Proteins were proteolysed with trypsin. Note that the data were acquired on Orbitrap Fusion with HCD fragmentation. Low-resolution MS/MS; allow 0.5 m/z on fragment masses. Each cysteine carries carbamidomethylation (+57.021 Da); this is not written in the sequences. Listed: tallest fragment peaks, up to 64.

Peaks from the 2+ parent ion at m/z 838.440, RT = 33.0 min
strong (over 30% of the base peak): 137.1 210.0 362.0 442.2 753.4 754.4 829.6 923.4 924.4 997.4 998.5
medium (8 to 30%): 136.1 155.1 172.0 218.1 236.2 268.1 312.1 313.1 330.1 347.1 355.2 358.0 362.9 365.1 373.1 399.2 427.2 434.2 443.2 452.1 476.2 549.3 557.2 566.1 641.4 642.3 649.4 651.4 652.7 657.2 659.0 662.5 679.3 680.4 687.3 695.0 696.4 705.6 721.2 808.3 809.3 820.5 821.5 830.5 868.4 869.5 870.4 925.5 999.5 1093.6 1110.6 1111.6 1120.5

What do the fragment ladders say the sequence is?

A neutral mass of 1674.865 Da follows from the precursor at m/z 838.440 with charge 2+.

y ions in order from the C-terminus, measured from water plus a proton (19.018):
y 155.1: +136.1 = residues not identified by this step
y 268.1: +113.0 = L/I
y 355.2: +87.1 = S
y 442.2: +87.0 = S
y 557.2: +115.0 = D
y 753.4: +196.2 = a gap, perhaps P + V
y 868.4: +115.0 = D
y 997.4: +129.0 = E
y 1110.6: +113.2 = L/I
Going from the last y ion to the whole peptide (MH+): 565.3 = residues not identified by this step

Take a proton (1.007) as the start and read the b series from the N-terminus:
b 236.2: +235.2 = residues not identified by this step
b 365.1: +128.9 = E
b 452.1: +87.0 = S
b 566.1: +114.0 = N
b 679.3: +113.2 = L/I
b 808.3: +129.0 = E
b 923.4: +115.1 = D

Sequence with mass gaps: (235.2 Da)ESNLED(196.2 Da)DSSL(136.1 Da). Leu and Ile weigh the same, so both are written L.

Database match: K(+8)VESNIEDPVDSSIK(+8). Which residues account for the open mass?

Gap 235.2 -> K(+8)V (235.178)
Gap 196.2 -> PV (196.121)
Gap 136.1 -> K(+8) (136.109)
Peptide mass: 1674.865 Da (calculated).

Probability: 99%
Fragment matches: {"y1-18": 137.1, "y1": 155.1, "b2-18": 218.1, "b2": 236.2, "y2": 268.1, "b3-18": 347.1, "y3": 355.2, "b3": 365.1, "b4-18": 434.2, "y4": 442.2, "b4": 452.1, "b5-17": 549.3, "y5": 557.2, "b5": 566.1, "a6": 651.4, "b6": 679.3, "b6 13C": 680.4, "y7": 753.4, "y7 13C": 754.4, "b7": 808.3, "precursor-18(2+)": 829.6, "y8": 868.4, "y8 13C": 869.5, "b8": 923.4, "b8 13C": 924.4, "y9": 997.4, "y10": 1110.6, "y10 13C": 1111.6}